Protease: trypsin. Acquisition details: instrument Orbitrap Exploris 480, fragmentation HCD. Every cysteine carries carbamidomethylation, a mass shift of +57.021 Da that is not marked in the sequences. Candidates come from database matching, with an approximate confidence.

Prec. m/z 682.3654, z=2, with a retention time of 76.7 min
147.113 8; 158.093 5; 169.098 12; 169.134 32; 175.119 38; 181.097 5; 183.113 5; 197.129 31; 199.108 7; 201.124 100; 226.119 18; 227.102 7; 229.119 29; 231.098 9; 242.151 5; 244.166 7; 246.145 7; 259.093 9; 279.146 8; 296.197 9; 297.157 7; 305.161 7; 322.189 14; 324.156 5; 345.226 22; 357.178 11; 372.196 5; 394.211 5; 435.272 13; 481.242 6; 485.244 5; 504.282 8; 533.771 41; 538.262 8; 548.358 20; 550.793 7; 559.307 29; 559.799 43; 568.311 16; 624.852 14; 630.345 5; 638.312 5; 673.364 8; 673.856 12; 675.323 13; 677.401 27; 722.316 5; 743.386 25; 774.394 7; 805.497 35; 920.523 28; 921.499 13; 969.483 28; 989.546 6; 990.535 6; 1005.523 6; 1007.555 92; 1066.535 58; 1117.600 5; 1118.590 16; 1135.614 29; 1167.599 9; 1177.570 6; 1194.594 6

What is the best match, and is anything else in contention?
DLQSDKELLFR
P(correct): 99%

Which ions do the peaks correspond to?
y1-17 (158.093), y1 (175.119), a2 (201.124), b2 (229.119), int LQ (242.151), y2-17 (305.161), y2 (322.189), b3 (357.178), y3 (435.272), y8(2+) (504.282), y4 (548.358), y9-18(2+) (559.307), y9-17(2+) (559.799), y9(2+) (568.311), y10(2+) (624.852), p-18(2+) (673.364), p-17(2+) (673.856), y5 (677.401), y6 (805.497), y7 (920.523), y8-18 (989.546), y8-17 (990.535), y8 (1007.555), y9-18 (1117.600), y9-17 (1118.590), y9 (1135.614)
Looks chimeric with: APQPPEPWDGIR (2+, m/z 681.84): b2 (169.098), b3 (297.157), y3 (345.226), b4 (394.211), y6 (743.386), y8 (969.483), y9 (1066.535), y10 (1194.594)